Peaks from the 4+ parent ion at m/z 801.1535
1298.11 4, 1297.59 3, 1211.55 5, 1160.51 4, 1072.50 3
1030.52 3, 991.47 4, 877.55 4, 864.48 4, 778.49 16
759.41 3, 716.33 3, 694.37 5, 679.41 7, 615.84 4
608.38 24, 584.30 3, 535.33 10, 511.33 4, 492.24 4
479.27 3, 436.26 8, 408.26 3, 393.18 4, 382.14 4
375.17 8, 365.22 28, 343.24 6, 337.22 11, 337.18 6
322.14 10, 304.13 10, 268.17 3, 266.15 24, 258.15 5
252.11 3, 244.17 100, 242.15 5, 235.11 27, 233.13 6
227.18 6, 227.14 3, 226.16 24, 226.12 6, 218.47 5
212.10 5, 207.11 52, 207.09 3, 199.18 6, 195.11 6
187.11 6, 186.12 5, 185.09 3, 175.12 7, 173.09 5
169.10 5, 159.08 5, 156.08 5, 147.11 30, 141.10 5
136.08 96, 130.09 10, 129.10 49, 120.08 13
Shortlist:
1. YASAVEDHYKDDHSVDIKNHVVAPPAVPK - highly likely
Molecular formula: C143H217N39O45
Intensity explained: 79%
Bonds covered: 12 of 28
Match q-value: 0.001
Measured neutral mass: 3200.585 Da
Order not shown by the fragments: Y1-A2, E6-H20, P25-A26
Fragment assignments: 244.17 -> y2+, 136.08 -> imm. Y, 207.11 -> a2+, 129.10 -> y1-H2O+, 147.11 -> y1+, 365.22 -> int VAPP, 235.11 -> b2+, 608.38 -> y6+, 266.15 -> int APP, 226.16 -> y2-H2O+, 778.49 -> y8+, 322.14 -> b3+, 304.13 -> b3-H2O+, 130.09 -> y1-NH3+, 375.17 -> b4-H2O+, 679.41 -> y7+, 195.11 -> int PP, 337.18 -> int APPA, 343.24 -> y3+, 187.11 -> int SV, 169.10 -> int AP, 141.10 -> int AP-CO, 258.15 -> int SAV, 159.08 -> int AS, 877.55 -> y9+, 511.33 -> y5+, 382.14 -> int EDH, 492.24 -> b5+, 393.18 -> b4+, 252.11 -> int NH, 227.14 -> y2-NH3+, 268.17 -> int VAP, 479.27 -> int KNHV

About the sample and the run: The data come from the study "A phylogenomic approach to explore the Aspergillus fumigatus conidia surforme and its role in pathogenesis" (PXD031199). Trypsin shaving of 1e9 conidia for 5 min at 37 C, filtered, acidified, dried; nanoLC (C18, 90 min gradient) on Q Exactive HF, Top15 DDA, positive mode. Recorded for this sample: material: conidial surface peptides (trypsin shaving); medium: potato dextrose agar. The protease here was trypsin. Instrument = Q Exactive HF.